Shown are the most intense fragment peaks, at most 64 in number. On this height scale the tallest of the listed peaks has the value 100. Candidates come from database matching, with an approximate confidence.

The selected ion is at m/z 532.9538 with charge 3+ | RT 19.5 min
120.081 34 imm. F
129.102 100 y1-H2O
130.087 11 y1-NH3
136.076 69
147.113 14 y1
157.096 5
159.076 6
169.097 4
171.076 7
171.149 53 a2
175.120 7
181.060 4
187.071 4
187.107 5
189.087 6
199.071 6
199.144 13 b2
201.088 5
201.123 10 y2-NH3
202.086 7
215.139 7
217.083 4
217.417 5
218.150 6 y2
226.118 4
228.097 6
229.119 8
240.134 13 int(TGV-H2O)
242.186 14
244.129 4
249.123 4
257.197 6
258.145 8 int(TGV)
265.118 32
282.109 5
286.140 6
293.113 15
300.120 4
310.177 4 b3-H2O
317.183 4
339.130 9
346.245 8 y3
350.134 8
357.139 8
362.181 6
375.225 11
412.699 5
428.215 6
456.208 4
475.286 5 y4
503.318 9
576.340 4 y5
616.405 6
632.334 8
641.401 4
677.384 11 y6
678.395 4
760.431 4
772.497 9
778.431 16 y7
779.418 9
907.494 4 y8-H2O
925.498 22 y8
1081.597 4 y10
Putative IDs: {"VVESTGVFTTTEKAK": "99%"}
PTMs: none
Elemental formula: C70H117N17O25
Calculated monoisotopic mass: 1595.8407 Da
Mass error: -0.7 ppm
Bond coverage: 10 of 14
Measured neutral mass: 1595.840 Da
Peptide ends: one end was not made by the enzyme

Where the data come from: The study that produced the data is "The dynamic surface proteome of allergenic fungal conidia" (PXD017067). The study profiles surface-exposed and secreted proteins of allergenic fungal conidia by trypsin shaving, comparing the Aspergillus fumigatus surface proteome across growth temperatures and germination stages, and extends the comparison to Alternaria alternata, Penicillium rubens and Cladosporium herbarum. Digest: trypsin. The instrument in this experiment was Q Exactive.